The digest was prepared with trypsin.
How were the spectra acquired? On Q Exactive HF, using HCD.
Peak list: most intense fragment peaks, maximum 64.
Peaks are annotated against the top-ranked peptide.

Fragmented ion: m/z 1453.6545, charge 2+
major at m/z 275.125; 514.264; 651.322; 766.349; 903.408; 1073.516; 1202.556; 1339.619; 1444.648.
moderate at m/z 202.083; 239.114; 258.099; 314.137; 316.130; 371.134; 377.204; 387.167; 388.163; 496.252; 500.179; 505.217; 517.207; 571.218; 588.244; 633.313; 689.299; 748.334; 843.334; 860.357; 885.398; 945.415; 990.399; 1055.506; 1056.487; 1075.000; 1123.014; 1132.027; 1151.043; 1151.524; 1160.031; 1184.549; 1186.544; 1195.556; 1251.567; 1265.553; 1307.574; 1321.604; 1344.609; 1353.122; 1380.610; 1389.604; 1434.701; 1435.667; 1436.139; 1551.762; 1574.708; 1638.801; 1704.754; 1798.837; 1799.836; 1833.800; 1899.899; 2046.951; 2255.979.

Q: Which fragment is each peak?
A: 202.083 = b2+; 239.114 = int. HT; 275.125 = int. HH; 316.130 = int. WE; 371.134 = b3-NH3+; 377.204 = y3+; 387.167 = int. WEA; 388.163 = b3+; 496.252 = y4-H2O+; 500.179 = b4-NH3+; 505.217 = int. HHTE; 514.264 = y4+; 517.207 = b4+; 571.218 = b5-NH3+; 588.244 = b5+; 633.313 = y5-H2O+; 651.322 = y5+; 748.334 = y6-H2O+; 766.349 = y6+; 843.334 = b8-NH3+; 860.357 = b8+; 885.398 = y7-H2O+; 903.408 = y7+; 990.399 = b9-NH3+; 1055.506 = y9-H2O+; 1056.487 = y9-NH3+; 1073.516 = y9+; 1123.014 = y19-NH3++; 1151.043 = y20-H2O++; 1151.524 = y20-NH3++; 1160.031 = y20++; 1184.549 = y10-H2O+; 1186.544 = y21-H2O++; 1195.556 = y21++; 1202.556 = y10+; 1251.567 = y22-NH3++; 1265.553 = b22++; 1307.574 = b23-NH3++; 1321.604 = y11-H2O+; 1339.619 = y11+; 1344.609 = y23-NH3++; 1353.122 = y23++; 1380.610 = b24++; 1434.701 = y12-H2O+; 1435.667 = y12-NH3+; 1444.648 = precursor-H2O++; 1551.762 = y13+; 1638.801 = y14+; 1704.754 = b15+; 1798.837 = y15+; 1799.836 = y15+ isotope; 1833.800 = b16+; 1899.899 = y16+; 2046.951 = y17+; 2255.979 = b20+

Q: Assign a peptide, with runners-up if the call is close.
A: {"SNWEAGNTFTC[+57.0215]SVLHEGLHN[+0.9840]HHTEK": "99%"}

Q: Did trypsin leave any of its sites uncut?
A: Missed sites: 0.

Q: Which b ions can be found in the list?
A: b2, b3, b4, b5, b8, b15, b16, b20, b22 and b24.

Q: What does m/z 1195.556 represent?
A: You are looking at y21++ at m/z 1195.556, which corresponds to the last 21 residues (AGNTFTCSVLHEGLHNHHTEK), charge 2+.

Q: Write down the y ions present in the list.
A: y3, y4, y5, y6, y7, y9, y10, y11, y13, y14, y15, y16, y17, y20, y21 and y23.